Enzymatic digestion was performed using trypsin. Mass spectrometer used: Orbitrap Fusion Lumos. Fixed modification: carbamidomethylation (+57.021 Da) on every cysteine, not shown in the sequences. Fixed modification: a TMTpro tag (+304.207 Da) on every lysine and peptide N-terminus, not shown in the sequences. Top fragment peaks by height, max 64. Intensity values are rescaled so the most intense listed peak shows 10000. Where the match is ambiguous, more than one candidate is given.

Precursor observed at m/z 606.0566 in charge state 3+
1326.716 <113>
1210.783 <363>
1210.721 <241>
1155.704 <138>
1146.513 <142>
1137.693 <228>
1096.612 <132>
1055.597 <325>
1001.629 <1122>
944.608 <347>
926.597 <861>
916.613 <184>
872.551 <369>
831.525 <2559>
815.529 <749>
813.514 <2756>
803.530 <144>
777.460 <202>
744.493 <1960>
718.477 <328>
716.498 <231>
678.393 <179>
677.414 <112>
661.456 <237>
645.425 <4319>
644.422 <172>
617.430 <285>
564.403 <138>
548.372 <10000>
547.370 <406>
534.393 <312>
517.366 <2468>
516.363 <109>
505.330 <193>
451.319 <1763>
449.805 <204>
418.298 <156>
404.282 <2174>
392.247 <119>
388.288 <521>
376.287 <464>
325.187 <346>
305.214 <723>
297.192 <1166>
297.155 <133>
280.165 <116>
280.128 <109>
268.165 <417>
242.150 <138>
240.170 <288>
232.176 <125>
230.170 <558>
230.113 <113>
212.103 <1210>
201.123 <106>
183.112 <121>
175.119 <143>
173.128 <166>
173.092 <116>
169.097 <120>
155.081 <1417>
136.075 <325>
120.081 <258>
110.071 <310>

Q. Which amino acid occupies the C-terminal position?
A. K, that is, lysine.

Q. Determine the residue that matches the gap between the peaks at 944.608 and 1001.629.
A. The separation is 57.021, consistent with glycine (G) at residue mass 57.021.

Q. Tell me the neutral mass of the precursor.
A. Applying (m/z − 1.00728) × 3 yields 1815.148 Da.

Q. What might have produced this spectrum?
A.
* VLQVSIGPGLPK (99%)

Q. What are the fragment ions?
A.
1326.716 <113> unknown
1210.783 <363> unknown
1210.721 <241> unknown
1155.704 <138> b9
1146.513 <142> unknown
1137.693 <228> b9-H2O
1096.612 <132> unknown
1055.597 <325> unknown
1001.629 <1122> b7
944.608 <347> b6
926.597 <861> b6-H2O
916.613 <184> a6
872.551 <369> y6
831.525 <2559> b5
815.529 <749> y5
813.514 <2756> b5-H2O
803.530 <144> a5
777.460 <202> unknown
744.493 <1960> b4
718.477 <328> y4
716.498 <231> a4
678.393 <179> unknown
677.414 <112> unknown
661.456 <237> y3
645.425 <4319> b3
644.422 <172> unknown
617.430 <285> a3
564.403 <138> unknown
548.372 <10000> y2
547.370 <406> unknown
534.393 <312> unknown
517.366 <2468> b2
516.363 <109> unknown
505.330 <193> unknown
451.319 <1763> y1
449.805 <204> unknown
418.298 <156> unknown
404.282 <2174> b1
392.247 <119> unknown
388.288 <521> unknown
376.287 <464> a1
325.187 <346> int IGPG
305.214 <723> tag ion
297.192 <1166> unknown
297.155 <133> unknown
280.165 <116> unknown
280.128 <109> unknown
268.165 <417> int IGP
242.150 <138> int LQ
240.170 <288> unknown
232.176 <125> unknown
230.170 <558> unknown
230.113 <113> unknown
212.103 <1210> int GPG
201.123 <106> int SI
183.112 <121> int SI-H2O
175.119 <143> unknown
173.128 <166> int SI-CO
173.092 <116> unknown
169.097 <120> unknown
155.081 <1417> int GP
136.075 <325> unknown
120.081 <258> unknown
110.071 <310> unknown

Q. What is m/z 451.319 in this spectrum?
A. The peak at m/z 451.319 is y1: the last residue (K), charge 1+.